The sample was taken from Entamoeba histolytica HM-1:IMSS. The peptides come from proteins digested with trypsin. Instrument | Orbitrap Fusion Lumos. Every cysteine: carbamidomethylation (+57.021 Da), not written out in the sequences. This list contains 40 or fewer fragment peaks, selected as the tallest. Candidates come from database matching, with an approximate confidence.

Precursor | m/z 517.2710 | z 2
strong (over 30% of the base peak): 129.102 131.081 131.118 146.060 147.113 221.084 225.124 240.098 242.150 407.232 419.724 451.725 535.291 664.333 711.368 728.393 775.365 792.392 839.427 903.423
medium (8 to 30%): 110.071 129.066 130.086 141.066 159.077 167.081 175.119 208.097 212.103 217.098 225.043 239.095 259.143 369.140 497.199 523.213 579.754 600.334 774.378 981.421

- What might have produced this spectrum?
  - IQQEQM[Oxidation]IK [0.99]

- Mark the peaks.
  129.102 (y1-H2O+) | 130.086 (y1-NH3+) | 147.113 (y1+) | 225.124 (b2-NH3+) | 242.150 (b2+) | 407.232 (y3+) | 451.725 (y7-H2O++) | 535.291 (y4+) | 600.334 (y5-CH4SO+) | 664.333 (y5+) | 728.393 (y6-CH4SO+) | 774.378 (y6-H2O+) | 775.365 (y6-NH3+) | 792.392 (y6+) | 903.423 (y7-NH3+)

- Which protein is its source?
  Coatomer subunit delta (EHI_126990, A0A8U0WP69), residues 195 to 202.

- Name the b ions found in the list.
  b2.